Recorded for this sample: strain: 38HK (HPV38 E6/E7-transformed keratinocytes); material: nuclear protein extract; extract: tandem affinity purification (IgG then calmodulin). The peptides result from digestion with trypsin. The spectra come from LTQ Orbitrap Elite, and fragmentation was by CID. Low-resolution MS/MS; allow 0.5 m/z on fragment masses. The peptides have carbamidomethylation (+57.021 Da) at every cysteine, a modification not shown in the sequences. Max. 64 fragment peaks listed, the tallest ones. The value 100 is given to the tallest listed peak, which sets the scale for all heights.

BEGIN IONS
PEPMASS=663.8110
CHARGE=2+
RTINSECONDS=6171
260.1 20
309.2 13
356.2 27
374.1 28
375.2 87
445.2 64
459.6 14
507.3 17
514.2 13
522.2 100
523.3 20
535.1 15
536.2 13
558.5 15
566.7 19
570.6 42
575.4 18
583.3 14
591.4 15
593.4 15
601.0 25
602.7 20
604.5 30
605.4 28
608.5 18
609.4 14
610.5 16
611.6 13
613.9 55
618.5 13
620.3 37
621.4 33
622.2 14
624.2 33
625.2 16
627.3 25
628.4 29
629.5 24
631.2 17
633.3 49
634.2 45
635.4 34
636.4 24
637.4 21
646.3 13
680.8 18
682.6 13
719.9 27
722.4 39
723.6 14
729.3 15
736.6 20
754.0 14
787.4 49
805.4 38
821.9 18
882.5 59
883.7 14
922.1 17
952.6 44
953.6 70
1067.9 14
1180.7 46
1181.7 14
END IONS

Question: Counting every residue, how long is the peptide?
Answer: It contains 11 residues.

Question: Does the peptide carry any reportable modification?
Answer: Yes, the peptide carries carbamylation on the N-terminus.

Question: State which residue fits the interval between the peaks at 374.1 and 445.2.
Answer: A gap of 71.1 fits alanine (A), residue mass 71.0.

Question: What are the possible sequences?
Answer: [Carbamyl]-GSWACSIFDLK, fairly high

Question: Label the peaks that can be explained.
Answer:
260.1	y2
356.2	b3-H2O
374.1	b3
375.2	y3
445.2	b4
522.2	y4
523.3	y4 M+1
570.6	y9(2+)
613.9	y10(2+)
635.4	y5
722.4	y6
787.4	b7-H2O
805.4	b7
882.5	y7
883.7	y7 M+1
952.6	b8
953.6	y8
1180.7	b10
1181.7	b10 M+1

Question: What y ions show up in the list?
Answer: y2, y3, y4, y5, y6, y7, y8, y9 and y10.

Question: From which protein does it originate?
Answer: Dedicator of cytokinesis protein 7 (DOCK7, Q96N67), residues 189 to 199.

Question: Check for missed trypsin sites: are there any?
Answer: It has none.

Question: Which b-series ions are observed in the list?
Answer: b3, b4, b7, b8 and b10.